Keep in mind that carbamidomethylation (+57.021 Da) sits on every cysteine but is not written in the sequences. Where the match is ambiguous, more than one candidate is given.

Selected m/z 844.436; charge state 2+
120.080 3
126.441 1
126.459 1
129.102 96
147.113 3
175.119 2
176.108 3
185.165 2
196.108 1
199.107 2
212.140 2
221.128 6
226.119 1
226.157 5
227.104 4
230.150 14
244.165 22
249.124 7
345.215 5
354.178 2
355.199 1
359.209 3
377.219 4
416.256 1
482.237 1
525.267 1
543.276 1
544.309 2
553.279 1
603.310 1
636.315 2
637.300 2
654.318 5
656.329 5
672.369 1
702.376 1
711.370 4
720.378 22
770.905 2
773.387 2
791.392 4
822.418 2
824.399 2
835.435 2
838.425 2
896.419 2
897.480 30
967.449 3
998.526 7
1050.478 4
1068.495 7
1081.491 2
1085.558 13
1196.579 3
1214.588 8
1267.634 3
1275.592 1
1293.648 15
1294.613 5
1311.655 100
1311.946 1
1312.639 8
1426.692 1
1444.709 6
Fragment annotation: 1311.655 (y12), 129.102 (y1-H2O), 897.480 (y8), 244.165 (y2), 720.378 (y13²⁺), 1293.648 (y12-H2O), 230.150 (internal TK), 1085.558 (y10), 249.124 (b2), 998.526 (y9), 221.128 (a2), 1444.709 (b13), 656.329 (y12²⁺), 654.318 (internal PQQQAT), 345.215 (y3), 226.157 (y2-H2O), 711.370 (y13-H2O²⁺), 791.392 (b7), 227.104 (internal PE), 377.219 (b3), 359.209 (b3-H2O), 147.113 (y1), 120.080 (imm. F), 770.905 (y14²⁺), 354.178 (internal PQQ), 835.435 (precursor-H2O²⁺), 212.140 (internal TK-H2O), 544.309 (y5), 773.387 (b7-H2O), 199.107 (internal TP), 226.119 (internal PQ), 1426.692 (b13-H2O), 482.237 (internal PQQQ), 355.199 (internal KPE), 672.369 (y6), 603.310 (b5)
Best hit: FTKPESTPQQQATPK
Estimated confidence: almost certain
PTMs: none; Chemical formula: C74H118N20O25; Calculated mass: 1686.8577 Da; Intensity explained: 85%; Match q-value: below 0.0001; Protein match: Mitochondrial import inner membrane translocase subunit TIM50 (SMACR_00507, A0A8S9A2R7); Residues: 47-61; Neutral mass: 1686.857 Da; Order not fixed by the main ion series: P4-E5, P8-Q9, Q11-A12

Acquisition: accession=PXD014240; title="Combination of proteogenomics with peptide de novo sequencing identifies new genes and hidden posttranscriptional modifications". The specimen is from Sordaria macrospora. Sample details: strain: R19027 (wild type); genotype: wild type; genome: PRJNA391581; material: mycelium; time: 7 days; medium: BMM liquid medium; method: trypsin digestion, pH 8. The proteins underwent trypsin digestion.